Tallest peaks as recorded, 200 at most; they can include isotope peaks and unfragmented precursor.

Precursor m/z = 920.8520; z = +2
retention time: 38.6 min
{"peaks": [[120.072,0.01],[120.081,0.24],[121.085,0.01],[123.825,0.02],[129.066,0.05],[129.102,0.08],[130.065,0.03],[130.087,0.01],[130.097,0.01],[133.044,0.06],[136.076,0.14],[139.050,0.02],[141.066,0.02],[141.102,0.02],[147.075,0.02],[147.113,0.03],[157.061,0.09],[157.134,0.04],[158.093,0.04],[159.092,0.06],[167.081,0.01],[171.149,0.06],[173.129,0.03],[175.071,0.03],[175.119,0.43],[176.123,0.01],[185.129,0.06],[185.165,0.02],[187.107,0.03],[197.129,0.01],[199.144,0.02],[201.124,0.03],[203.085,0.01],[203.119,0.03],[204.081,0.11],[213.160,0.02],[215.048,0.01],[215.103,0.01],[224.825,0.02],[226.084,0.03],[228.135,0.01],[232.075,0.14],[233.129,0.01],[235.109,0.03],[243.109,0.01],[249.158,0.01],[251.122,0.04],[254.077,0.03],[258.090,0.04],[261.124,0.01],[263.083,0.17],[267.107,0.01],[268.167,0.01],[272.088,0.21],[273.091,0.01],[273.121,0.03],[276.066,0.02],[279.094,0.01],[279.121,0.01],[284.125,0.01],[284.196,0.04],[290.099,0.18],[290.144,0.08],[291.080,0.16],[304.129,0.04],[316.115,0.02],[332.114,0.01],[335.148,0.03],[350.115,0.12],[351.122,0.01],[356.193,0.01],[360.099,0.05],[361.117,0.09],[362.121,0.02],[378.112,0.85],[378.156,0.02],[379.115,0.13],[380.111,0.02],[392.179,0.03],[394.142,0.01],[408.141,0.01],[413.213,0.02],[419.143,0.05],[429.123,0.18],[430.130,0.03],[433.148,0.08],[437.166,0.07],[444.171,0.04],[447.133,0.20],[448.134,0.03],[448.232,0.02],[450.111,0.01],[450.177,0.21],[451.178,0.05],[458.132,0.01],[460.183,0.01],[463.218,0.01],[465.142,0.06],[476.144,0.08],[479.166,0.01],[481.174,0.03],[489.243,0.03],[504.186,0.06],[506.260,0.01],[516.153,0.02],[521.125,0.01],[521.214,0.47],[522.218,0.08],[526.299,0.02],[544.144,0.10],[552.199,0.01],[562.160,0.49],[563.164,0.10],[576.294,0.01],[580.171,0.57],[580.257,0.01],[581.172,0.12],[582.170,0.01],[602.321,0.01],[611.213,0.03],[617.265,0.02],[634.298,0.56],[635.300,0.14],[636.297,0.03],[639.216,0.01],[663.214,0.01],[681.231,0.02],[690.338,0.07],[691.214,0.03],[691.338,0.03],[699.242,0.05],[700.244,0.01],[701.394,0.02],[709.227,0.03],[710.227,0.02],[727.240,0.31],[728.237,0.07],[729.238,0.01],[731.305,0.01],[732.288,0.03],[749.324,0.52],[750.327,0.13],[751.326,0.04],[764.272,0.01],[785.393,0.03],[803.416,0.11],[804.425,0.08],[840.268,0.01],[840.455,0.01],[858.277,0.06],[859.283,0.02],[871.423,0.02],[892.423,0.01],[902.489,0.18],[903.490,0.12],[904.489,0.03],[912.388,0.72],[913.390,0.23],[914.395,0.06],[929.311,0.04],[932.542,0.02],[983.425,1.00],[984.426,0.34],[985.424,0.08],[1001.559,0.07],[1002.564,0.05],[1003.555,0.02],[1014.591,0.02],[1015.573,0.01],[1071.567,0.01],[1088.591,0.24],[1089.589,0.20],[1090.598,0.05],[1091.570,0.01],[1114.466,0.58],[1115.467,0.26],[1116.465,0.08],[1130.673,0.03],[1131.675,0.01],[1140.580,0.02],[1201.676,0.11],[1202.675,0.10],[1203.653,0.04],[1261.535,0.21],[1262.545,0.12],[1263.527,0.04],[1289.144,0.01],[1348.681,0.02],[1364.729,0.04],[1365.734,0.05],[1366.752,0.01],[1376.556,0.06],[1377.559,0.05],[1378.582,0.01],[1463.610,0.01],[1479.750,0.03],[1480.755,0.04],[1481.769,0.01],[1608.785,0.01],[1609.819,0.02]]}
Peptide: C(pyrocam)FSSDFMAYDIAC(cam)DR
How sure: 0.75
Competing matches: none close
Annotation:
120.081 Imm-F
121.085 Imm-F M+1
133.044 Imm-C(cam)
136.076 Imm-Y
147.075 SS-28 internal
157.061 SS-18 internal
157.134 IA-28 internal
158.093 y(1)-17
175.071 SS internal
175.119 y(1)
176.123 y(1) M+1
185.129 IA internal
203.085 MA internal
204.081 AC(cam)-28 internal
232.075 AC(cam) internal
235.109 FS internal
263.083 a(2)
272.088 SSD-18 internal
273.091 SSD-18 internal M+1
273.121 y(2)-17
276.066 C(cam)D internal
290.099 SSD internal
290.144 y(2)
291.080 b(2)
350.115 a(3)
360.099 b(3)-18
378.112 b(3)
379.115 b(3) M+1
392.179 YDI internal
394.142 DFM internal
433.148 y(3)-17
437.166 FSSD internal
447.133 b(4)-18
448.134 b(4)-18 M+1
450.177 y(3)
451.178 y(3) M+1
460.183 DIAC(cam) internal
463.218 AYDI internal
465.142 b(4)
481.174 SDFM internal
504.186 y(4)-17
521.214 y(4)
522.218 y(4) M+1
562.160 b(5)-18
563.164 b(5)-18 M+1
580.171 b(5)
581.172 b(5) M+1
582.170 b(5) M+2
617.265 y(5)-17
634.298 y(5)
635.300 y(5) M+1
699.242 a(6)
700.244 a(6) M+1
709.227 b(6)-18
710.227 b(6)-18 M+1
727.240 b(6)
728.237 b(6) M+1
729.238 b(6) M+2
749.324 y(6)
750.327 y(6) M+1
751.326 y(6) M+2
840.268 b(7)-18
858.277 b(7)
859.283 b(7) M+1
912.388 y(7)
913.390 y(7) M+1
914.395 y(7) M+2
929.311 b(8)
983.425 y(8)
984.426 y(8) M+1
985.424 y(8) M+2
1114.466 y(9)
1115.467 y(9) M+1
1116.465 y(9) M+2
1261.535 y(10)
1262.545 y(10) M+1
1376.556 y(11)
1377.559 y(11) M+1

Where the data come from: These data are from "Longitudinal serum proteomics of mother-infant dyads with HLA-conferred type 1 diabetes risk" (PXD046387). The sample was prepared from Homo sapiens. Conditions of this sample: material: serum; clinical group: HLA-conferred type 1 diabetes risk. The digest was prepared with trypsin. Instrument: Q Exactive HF; fragmentation: HCD.